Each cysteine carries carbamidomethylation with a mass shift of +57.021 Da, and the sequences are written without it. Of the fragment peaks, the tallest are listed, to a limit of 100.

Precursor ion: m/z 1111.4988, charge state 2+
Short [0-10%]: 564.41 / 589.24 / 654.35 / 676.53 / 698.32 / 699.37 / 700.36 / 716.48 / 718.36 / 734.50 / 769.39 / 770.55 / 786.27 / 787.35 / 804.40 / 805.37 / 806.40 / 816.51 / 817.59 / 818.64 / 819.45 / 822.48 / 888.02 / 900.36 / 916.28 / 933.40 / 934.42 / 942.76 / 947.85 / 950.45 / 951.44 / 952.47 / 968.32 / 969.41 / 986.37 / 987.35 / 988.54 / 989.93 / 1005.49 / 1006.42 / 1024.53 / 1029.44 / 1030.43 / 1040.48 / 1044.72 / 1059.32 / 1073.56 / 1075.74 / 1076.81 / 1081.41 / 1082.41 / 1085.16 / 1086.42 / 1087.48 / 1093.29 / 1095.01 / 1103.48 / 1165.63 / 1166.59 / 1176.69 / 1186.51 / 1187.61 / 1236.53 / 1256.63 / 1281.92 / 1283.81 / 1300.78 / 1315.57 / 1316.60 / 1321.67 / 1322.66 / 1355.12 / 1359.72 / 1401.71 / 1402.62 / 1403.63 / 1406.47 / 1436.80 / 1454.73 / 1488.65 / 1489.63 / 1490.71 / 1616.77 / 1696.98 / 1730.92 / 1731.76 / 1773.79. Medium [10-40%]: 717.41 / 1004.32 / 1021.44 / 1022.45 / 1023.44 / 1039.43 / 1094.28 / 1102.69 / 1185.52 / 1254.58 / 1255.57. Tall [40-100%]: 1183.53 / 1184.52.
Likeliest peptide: QSLYNQSFAPGPYDNFSMR
Confidence in the match: firm, 99%
Competing matches: none
Mods: none
Theoretical neutral mass: 2220.9899 Da
Precursor mass error: -3.1 ppm
Intensity explained: 68%
Bond coverage: 10 of 18
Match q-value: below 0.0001
Observed mass: 2220.983 Da
Residues the ladder does not order: Q1-S2, L3-Y4, N5-Q6, P12-Y13, N15-R19
Peak labels: [(654.35, "y_5"), (769.39, "y_6"), (1029.44, "y_8"), (1086.42, "y_9"), (1183.53, "y_10"), (1254.58, "y_11"), (1401.71, "y_12"), (1488.65, "y_13"), (1730.92, "y_15"), (1004.32, "y_17++"), (734.50, "b_6"), (1039.43, "b_9"), (1166.59, "y_10-NH3"), (1236.53, "y_11-H2O"), (589.24, "b_5-NH3"), (717.41, "b_6-NH3"), (804.40, "b_7-NH3"), (950.45, "b_8-H2O"), (951.44, "b_8-NH3"), (1021.44, "b_9-H2O"), (1022.45, "b_9-NH3"), (1102.69, "p-H2O++"), (718.36, "b_6-NH3 iso1"), (770.55, "y_6 iso1"), (805.37, "b_7-NH3 iso1"), (952.47, "b_8-NH3 iso1"), (1023.44, "b_9-NH3 iso1"), (1030.43, "y_8 iso1"), (1040.48, "b_9 iso1"), (1087.48, "y_9 iso1"), (1184.52, "y_10 iso1"), (1255.57, "y_11 iso1"), (1402.62, "y_12 iso1"), (1489.63, "y_13 iso1"), (1731.76, "y_15 iso1")]

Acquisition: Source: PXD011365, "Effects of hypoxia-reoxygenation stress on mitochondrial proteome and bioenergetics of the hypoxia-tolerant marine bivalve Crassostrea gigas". Species: Magallana gigas. Experimental condition: material: gill mitochondria; extract: phosphoprotein-enriched mitochondrial proteins. Proteolysis was carried out with trypsin. Expect fragment mass errors of up to 0.5 m/z.